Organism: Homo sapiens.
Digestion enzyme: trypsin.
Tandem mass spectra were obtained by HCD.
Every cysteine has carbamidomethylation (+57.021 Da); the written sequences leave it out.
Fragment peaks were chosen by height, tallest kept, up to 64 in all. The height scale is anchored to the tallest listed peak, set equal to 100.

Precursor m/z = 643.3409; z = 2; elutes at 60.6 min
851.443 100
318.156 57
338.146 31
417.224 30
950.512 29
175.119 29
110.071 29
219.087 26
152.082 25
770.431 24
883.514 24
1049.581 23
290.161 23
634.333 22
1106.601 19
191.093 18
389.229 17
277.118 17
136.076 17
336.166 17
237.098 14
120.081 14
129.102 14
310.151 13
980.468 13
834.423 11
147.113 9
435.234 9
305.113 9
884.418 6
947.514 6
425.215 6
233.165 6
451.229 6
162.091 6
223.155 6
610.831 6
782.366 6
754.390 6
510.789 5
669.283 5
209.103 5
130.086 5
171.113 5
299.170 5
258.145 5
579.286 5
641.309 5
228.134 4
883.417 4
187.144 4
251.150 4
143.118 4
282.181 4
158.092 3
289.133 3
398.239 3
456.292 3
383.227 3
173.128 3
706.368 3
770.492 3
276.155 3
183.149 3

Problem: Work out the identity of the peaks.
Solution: 175.119 y1 +R; 641.309 y5; 754.390 y6 +L; 851.443 y7 +P; 950.512 y8 +V; 1049.581 y9 +V; 1106.601 y10 +G; 237.098 b2 +[+42.0106]-HG; 336.166 b3 +V; 435.234 b4 +V; 158.092 y1-NH3; 289.133 y2-NH3; 834.423 y7-NH3; 219.087 b2-H2O; 318.156 b3-H2O; 417.224 b4-H2O; 152.082 a1; 209.103 a2; 634.333 prec-H2O(2+); 282.181 internal-PLA; 383.227 internal-PLAT; 110.071 imm(H); 136.076 imm(Y)

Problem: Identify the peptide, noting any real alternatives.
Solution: [+42.0106]-HGVVPLATYMR, probability 0.99

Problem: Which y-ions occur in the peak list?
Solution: y1, y5, y6, y7, y8, y9 and y10.

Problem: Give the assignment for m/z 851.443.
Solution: It is y7 at m/z 851.443: the last 7 residues (PLATYMR), charge 1+.

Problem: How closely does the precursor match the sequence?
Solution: Calc. m/z 643.3397, error +1.8 ppm.